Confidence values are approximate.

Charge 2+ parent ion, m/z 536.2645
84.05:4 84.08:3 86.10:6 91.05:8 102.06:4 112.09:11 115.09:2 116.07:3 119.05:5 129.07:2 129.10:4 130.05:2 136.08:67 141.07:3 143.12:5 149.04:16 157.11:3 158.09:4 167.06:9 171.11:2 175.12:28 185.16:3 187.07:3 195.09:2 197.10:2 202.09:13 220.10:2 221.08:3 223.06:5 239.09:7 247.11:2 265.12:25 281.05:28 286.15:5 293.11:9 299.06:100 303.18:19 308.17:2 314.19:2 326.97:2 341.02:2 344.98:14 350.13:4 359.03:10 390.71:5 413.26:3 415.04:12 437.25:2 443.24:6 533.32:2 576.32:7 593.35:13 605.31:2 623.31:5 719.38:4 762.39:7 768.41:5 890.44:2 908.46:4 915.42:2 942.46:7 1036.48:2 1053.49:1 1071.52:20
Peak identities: imm. E-H2O 84.05; imm. E 102.06; imm. R-NH3 112.09; imm. Y 136.08; y1-H2O+ 157.11; y1-NH3+ 158.09; y1+ 175.12; a2+ 265.12; b2+ 293.11; y2-NH3+ 314.19; b3+ 350.13; y3-NH3+ 413.26; y4-NH3+ 576.32; y4+ 593.35; y6-NH3+ 762.39; y7-H2O+ 890.44; y7+ 908.46; precursor+ 1071.52
Proposed sequence: YEGEYVRR, 0.99
PTMs: none
Molecular formula: C47H70N14O15
Calculated monoisotopic mass: 1070.5145 Da
Error: -0.1 ppm
Matched intensity: 38%
Cleavages seen: 5 of 7
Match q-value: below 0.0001
Taxon: Priestia megaterium

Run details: In terms of species, the sample is from Priestia megaterium NBRC 15308 = ATCC 14581. Sample conditions: strain: NBRC 15308 (ATCC 14581). Digested with trypsin. The experiment used Q Exactive as its mass spectrometer.